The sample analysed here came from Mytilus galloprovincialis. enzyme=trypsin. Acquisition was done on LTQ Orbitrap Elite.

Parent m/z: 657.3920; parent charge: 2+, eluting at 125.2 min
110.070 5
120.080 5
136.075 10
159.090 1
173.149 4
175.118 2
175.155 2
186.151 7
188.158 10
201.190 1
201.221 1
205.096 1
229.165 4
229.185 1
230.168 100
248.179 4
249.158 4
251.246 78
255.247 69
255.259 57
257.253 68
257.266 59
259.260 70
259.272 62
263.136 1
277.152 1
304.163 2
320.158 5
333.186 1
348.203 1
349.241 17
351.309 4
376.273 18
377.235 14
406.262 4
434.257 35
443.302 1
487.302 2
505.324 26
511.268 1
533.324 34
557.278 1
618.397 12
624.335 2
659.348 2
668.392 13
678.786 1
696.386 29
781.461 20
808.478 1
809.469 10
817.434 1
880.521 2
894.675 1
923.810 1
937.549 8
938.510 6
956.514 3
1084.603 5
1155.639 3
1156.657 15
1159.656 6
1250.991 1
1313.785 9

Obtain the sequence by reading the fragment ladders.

With a charge of 2+, the precursor at m/z 657.3920 amounts to 1312.769 Da as a neutral molecule.

y series from the C-terminal end, starting value H2O + H+ (19.018):
y1 376.273: +357.255 = K(+229.16)
y3 618.397: +242.124 = tentatively E + L/I, order unknown
y4 781.461: +163.064 = Y
y5 880.521: +99.060 = V
y6 937.549: +57.028 = G
From the last y ion up to MH+: 376.23 = F with the terminal +229.16

b ions in order from the N-terminus, measured from a proton (1.007):
b1 377.235: +376.228 = F with the terminal +229.16
b2 434.257: +57.022 = G
b3 533.324: +99.067 = V
b4 696.386: +163.062 = Y
b5 809.469: +113.083 = L/I
b6 938.510: +129.041 = E
Remaining mass between the last b ion and MH+ - H2O: 357.26 = K(+229.16)

Match: (tmt)-FGVYIEK(tmt), calculated mass 1312.780 Da. The steps do not tell L from I, so the letters chosen there are not shown by the ladders.

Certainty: firm
Interpreted peaks: whole tag (230.168), b2 (434.257), b3 (533.324), b4 (696.386), y4 (781.461), y1 (376.273), a1 (349.241), b1 (377.235), a4 (668.392), y3 (618.397), Imm-Y (136.075), b5 (809.469), prec (1313.785), y6 (937.549), b6 (938.510), Imm-F (120.080), GVY internal (320.158), a2 (406.262), y2-H2O (487.302), y5 (880.521)